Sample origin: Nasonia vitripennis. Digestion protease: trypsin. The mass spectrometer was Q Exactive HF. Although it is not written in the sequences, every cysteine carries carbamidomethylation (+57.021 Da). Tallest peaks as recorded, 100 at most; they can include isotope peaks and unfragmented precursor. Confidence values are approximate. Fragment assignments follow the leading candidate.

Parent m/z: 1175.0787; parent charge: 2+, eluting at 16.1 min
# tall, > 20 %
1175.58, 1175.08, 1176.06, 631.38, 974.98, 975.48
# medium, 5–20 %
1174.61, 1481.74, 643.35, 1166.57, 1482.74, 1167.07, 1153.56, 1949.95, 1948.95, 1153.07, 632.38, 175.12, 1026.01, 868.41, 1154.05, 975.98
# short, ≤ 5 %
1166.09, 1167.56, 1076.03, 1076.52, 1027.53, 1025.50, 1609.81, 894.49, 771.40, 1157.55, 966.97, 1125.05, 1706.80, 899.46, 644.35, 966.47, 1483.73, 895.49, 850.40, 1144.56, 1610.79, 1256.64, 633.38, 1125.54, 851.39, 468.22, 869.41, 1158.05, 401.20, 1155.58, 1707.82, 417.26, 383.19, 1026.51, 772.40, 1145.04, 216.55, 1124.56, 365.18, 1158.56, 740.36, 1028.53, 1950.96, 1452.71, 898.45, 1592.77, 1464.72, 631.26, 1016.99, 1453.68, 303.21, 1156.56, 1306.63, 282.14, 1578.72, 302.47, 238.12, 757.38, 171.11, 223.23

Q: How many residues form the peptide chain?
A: Number of residues: 21.

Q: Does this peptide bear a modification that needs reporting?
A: None to report.

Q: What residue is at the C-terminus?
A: Arginine (R)

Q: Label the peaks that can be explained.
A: a2 = 171.11, y1 = 175.12, b3-18 = 282.14, y2 = 303.21, b4-18 = 383.19, b4 = 401.20, y3 = 417.26, internal-PGGQQ = 468.22, y5 = 643.35, y5 iso1 = 644.35, b8 = 740.36, y6 = 771.40, y6 iso1 = 772.40, b9-18 = 850.40, b9 = 868.41, b9 iso1 = 869.41, y7 = 899.46, y17-17^2 = 966.47, y17-17^2 iso1 = 966.97, y17^2 = 974.98, y17^2 iso1 = 975.48, y17^2 iso2 = 975.98, y18-17^2 = 1016.99, y18^2 = 1025.50, y18^2 iso1 = 1026.01, y18^2 iso2 = 1026.51, y8 = 1027.53, y8 iso1 = 1028.53, y19^2 = 1076.03, y20^2 = 1124.56, y9 = 1155.58, p-17^2 = 1166.57, p-17^2 iso1 = 1167.07, p^2 = 1175.08, p^2 iso1 = 1175.58, y10 = 1256.64, y12-17 = 1464.72, y12 = 1481.74, y12 iso1 = 1482.74, y12 iso2 = 1483.73, y13-17 = 1592.77, y13 = 1609.81, b16 = 1706.80, y17 = 1948.95, y17 iso1 = 1949.95, y17 iso2 = 1950.96

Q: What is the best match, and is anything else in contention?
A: TPTTPGGQQPQTQQQQPENKR
Confidence in the match: high

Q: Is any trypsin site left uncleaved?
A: 1; cleavage was missed after K20.

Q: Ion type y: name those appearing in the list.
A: y1, y2, y3, y5, y6, y7, y8, y9, y10, y12, y13, y17, y18, y19 and y20.

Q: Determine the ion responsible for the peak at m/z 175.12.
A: m/z 175.12, ion y1, the last residue (R), charge 1+.